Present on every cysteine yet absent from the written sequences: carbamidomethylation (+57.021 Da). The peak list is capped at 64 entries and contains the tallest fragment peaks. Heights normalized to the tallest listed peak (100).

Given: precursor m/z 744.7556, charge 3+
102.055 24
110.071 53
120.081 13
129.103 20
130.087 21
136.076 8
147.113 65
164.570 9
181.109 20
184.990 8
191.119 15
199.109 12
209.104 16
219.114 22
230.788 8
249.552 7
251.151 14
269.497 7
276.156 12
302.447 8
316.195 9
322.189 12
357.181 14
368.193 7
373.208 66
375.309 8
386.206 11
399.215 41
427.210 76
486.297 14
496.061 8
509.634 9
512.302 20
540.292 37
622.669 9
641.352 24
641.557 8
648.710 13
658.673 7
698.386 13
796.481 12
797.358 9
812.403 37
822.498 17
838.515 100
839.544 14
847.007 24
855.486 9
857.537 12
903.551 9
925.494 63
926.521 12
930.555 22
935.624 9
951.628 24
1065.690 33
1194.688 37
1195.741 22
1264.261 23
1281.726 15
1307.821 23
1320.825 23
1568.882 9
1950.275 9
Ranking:
- AFAHITGGGLLENIPRVLPEK, 99%
Elemental formula: C102H166N28O28 | Precursor error: +1.0 ppm | Share of listed intensity explained: 63% | Bond coverage: 12 of 20 | Protein match: Trifunctional purine biosynthetic protein adenosine-3 (GART, P22102) | Residues: 677-697
Peak identities: 102.055 is imm(E) | 110.071 is imm(H) | 120.081 is imm(F) | 129.103 is y1-H2O | 130.087 is y1-NH3 | 147.113 is y1 | 181.109 is internal AH-CO | 191.119 is a2 | 209.104 is internal AH | 219.114 is b2 | 251.151 is internal HI | 276.156 is y2 | 322.189 is internal AHI | 357.181 is internal LEN | 373.208 is y3 | 399.215 is a4 | 427.210 is b4 | 486.297 is y4 | 512.302 is a5 | 540.292 is b5 | 641.352 is b6 | 812.403 is b9 | 838.515 is y7 | 925.494 is b10 | 1194.688 is y10

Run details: Sample species: Homo sapiens. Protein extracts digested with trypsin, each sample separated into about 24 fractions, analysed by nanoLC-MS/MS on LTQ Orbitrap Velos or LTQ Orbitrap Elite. Protease used: trypsin. The technique used to fragment the peptides was HCD.